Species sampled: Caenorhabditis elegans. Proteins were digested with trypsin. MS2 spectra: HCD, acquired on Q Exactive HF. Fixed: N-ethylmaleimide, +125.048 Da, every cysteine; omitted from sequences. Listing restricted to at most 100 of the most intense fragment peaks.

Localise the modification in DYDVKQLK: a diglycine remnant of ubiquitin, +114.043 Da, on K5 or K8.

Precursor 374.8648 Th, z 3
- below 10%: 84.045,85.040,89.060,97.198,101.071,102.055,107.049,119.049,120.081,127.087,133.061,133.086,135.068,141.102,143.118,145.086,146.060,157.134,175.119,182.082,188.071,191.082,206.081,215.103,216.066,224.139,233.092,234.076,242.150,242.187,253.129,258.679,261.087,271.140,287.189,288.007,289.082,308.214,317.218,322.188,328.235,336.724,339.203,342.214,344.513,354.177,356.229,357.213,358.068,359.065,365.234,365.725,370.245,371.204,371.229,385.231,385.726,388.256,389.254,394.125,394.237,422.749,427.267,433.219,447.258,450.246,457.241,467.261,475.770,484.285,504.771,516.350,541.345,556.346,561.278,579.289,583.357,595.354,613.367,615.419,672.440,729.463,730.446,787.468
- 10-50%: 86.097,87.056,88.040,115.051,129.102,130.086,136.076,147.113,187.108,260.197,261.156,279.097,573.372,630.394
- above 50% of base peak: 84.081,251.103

The modification is assigned to K5: DYDVK(gg)QLK. Modification at K5 explains y1 at 147.113, y2 at 260.197 and y3 at 388.256; modification at K8 does not.

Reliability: 99%
Marked peaks: imm(Q-NH3) at 84.05 | imm(K-NH3) at 84.08 | imm(L/I) at 86.10 | a1 at 88.04 | imm(Q) at 101.07 | y1-H2O at 129.10 | y1-NH3 at 130.09 | imm(Y) at 136.08 | y1 at 147.11 | internal DV-CO at 187.11 | internal DV at 215.10 | internal QL at 242.15 | y2-H2O at 242.19 | a2 at 251.10 | y2 at 260.20 | b2-H2O at 261.09 | b2 at 279.10 | internal VK(gg) at 342.21 | y5++ at 365.23 | y3-H2O at 370.25 | internal K(gg)Q at 371.20 | y3-NH3 at 371.23 | y3 at 388.26 | b3 at 394.13 | y6++ at 422.75 | internal DVK(gg) at 457.24 | internal K(gg)QL at 484.29 | internal VK(gg)QL at 583.36 | y4-NH3 at 613.37 | y4 at 630.39 | y5 at 729.46